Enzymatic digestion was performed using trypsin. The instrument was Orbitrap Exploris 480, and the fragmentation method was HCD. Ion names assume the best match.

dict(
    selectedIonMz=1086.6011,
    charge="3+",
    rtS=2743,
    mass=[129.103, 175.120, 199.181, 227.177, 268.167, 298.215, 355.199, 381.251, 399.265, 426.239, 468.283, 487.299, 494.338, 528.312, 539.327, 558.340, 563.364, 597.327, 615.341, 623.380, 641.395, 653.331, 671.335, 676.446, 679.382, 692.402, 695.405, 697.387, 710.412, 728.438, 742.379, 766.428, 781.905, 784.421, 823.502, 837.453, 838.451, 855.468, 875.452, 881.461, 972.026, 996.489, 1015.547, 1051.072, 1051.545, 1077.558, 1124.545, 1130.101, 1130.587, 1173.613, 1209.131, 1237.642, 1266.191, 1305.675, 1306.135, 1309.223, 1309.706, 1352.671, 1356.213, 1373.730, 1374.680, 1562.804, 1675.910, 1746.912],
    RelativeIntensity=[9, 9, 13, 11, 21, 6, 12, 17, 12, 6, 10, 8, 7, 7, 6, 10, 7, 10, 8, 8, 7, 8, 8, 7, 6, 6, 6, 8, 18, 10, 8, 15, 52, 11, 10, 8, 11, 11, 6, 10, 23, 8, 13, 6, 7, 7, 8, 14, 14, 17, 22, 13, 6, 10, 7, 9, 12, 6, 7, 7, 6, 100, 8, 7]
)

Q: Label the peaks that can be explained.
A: 175.12 -> y1 +R, 487.30 -> y4 +ALQ, 558.34 -> y5 +A, 695.41 -> y6 +H, 766.43 -> y7 +A, 881.46 -> y8 +D, 996.49 -> y9 +D, 1124.55 -> y10 +Q, 1237.64 -> y11 +L, 1352.67 -> y12 +D, 1562.80 -> y14 +PL, 781.91 -> y14^2, 1675.91 -> y15 +I, 838.45 -> y15^2, 1746.91 -> y16 +A, 972.03 -> y18^2 +PV, 1015.55 -> y19^2 +S, 1051.07 -> y20^2 +A, 1130.10 -> y22^2 +GT, 1173.61 -> y23^2 +S, 1209.13 -> y24^2 +A, 1373.73 -> y27^2 +ESI, 227.18 -> b2 +LL, 298.22 -> b3 +A, 399.27 -> b4 +T, 641.40 -> b6 +LE, 728.44 -> b7 +S, 381.25 -> b4-H2O, 494.34 -> b5-H2O, 623.38 -> b6-H2O, 710.41 -> b7-H2O, 823.50 -> b8-H2O, 199.18 -> a2, 268.17 -> internal PVA, 355.20 -> internal ASPV

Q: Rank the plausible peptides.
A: LLATLESIASGTASPVAIPLDLQDDAHAALQR (good)

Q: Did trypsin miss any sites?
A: Zero.